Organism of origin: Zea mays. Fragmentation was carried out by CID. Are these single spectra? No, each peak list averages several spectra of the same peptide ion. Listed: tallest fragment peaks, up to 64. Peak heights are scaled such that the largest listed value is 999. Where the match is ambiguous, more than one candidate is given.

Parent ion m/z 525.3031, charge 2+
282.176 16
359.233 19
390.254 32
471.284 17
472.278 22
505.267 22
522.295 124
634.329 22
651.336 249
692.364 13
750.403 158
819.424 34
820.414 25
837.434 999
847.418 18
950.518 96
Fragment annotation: 282.176 b3-H2O, 359.233 y3, 505.267 y4-NH3, 522.295 y4, 651.336 y5, 750.403 y6, 819.424 y7-H2O, 820.414 y7-NH3, 837.434 y7, 950.518 y8
Rank 1: VISVEYALR
Probability correct: 0.99
Chemical formula: C48H80N12O14; Share of listed intensity explained: 93%; Cleavages seen: 6 of 8; Residues the ladder does not order: A7-R9